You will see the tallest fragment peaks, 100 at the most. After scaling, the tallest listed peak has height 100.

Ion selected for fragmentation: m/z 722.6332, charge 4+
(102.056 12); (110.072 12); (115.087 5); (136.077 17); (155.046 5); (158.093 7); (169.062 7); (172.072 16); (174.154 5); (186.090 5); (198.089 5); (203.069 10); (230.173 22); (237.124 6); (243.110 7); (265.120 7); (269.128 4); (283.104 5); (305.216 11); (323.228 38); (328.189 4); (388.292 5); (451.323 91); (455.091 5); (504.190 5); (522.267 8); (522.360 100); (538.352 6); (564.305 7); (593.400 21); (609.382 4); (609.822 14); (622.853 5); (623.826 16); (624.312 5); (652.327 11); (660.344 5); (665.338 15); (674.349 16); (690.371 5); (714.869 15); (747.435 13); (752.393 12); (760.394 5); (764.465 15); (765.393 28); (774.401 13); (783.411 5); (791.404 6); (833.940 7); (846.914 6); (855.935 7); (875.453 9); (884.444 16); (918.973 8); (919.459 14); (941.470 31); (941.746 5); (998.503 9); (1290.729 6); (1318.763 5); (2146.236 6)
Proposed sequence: [TMTpro]-SDVSDISTHTVTYGNIEGNAAK[TMTpro], probability 90%
Mods: a TMTpro tag on the N-terminus and a TMTpro tag on K22
Molecular formula: C111[13C]14H201N29[15N]4O44
Error: +6.3 ppm
Explained intensity: 65%
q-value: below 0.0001
From protein: Glutamate receptor ionotropic, NMDA 2B (Grin2b, Q01097)
Residues: 1058-1079
Species: Mus musculus
Neutral mass: 2886.504 Da
Order taken from the database: S1-H9, V11-T12, I16-E17, G18-N19
Matched peaks: 102.056: Imm-E | 110.072: Imm-H | 136.077: Imm-Y | 158.093: int(NA-CO) | 172.072: int(GN) | 186.090: int(NA) | 203.069: int(SD) | 237.124: int(TY-CO) | 243.110: int(GNA) | 265.120: int(TY) | 305.216: cleaved tag | 451.323: y1+ | 522.360: y2+ | 593.400: y3+ | 623.826: b9++ | 665.338: b10-H2O++ | 674.349: b10++ | 714.869: b11-H2O++ | 747.435: y5-NH3+ | 764.465: y5+ | 765.393: b12-H2O++ | 774.401: b12++ | 855.935: b13++ | 875.453: b14-H2O++ | 884.444: b14++ | 941.470: b15++

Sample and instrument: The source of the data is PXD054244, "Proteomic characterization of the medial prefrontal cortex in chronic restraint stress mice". Derived from Mus musculus. Experimental condition: material: medial prefrontal cortex. The digesting enzyme was trypsin. Instrument used: Orbitrap Fusion Lumos.